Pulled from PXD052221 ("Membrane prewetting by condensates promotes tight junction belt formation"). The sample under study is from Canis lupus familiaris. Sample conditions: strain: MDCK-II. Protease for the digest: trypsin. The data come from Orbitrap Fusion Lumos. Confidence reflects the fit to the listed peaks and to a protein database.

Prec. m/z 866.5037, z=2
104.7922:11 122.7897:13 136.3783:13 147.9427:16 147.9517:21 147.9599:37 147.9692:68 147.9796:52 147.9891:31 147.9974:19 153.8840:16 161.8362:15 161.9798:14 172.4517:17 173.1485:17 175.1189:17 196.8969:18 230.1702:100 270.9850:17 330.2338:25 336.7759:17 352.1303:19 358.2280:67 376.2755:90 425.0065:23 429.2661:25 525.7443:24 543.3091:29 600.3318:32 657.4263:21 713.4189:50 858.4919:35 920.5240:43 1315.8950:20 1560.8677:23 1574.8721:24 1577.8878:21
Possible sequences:
- [TMT6plex]-QANGIVGSEATVK[TMT6plex]: very high, 99%
Mods: a TMT 6/10/11-plex tag on the N-terminus and a TMT 6/10/11-plex tag on K13
Chemical formula: C69[13C]8H132N18[15N]2O24
Monoisotopic mass: 1730.9932 Da
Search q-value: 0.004
From protein: Translocation protein SEC63 homolog (SEC63, A0A8C0MTX1)
Residues: 551-563
Protein's organism: Canis lupus
Precursor neutral mass: 1730.993 Da
Order taken from the database: G7-V12
Fragment ions:
| m/z | ion |
|---|---|
| 230.1702 | tag ion |
| 330.2338 | a1 |
| 358.2280 | b1 |
| 376.2755 | y1 |
| 429.2661 | b2 |
| 543.3091 | b3 |
| 600.3318 | b4 |
| 713.4189 | b5 |
| 920.5240 | y7 |